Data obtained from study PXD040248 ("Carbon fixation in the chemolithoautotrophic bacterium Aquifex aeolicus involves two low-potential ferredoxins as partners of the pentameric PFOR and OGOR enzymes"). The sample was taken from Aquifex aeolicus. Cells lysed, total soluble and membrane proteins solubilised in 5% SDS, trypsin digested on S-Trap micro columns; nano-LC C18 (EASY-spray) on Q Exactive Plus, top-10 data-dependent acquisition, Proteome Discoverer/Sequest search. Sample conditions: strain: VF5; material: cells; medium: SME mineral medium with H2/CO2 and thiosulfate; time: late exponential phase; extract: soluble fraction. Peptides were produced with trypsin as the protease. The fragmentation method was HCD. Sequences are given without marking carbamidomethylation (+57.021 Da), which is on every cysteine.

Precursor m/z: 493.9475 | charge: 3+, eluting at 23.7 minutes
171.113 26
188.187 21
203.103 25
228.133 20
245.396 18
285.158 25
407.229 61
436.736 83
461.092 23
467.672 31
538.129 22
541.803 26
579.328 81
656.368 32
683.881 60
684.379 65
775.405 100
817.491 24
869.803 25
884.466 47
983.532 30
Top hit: LGGAVVVSSHSPNKK
Confidence: 0.90
Not ruled out: n/a
Chemical formula: C64H110N20O20
From protein: Uncharacterized protein aq_377 (aq_377, O66699)
Position in protein: 88-102
Protein's organism: Aquifex aeolicus
Precursor neutral mass: 1478.821 Da
Interpreted peaks: 171.11 -> b2, 228.13 -> b3, 285.16 -> internal GGAV, 541.80 -> y10(2+), 683.88 -> y14(2+), 684.38 -> y14(2+) isotope, 884.47 -> y8, 983.53 -> y9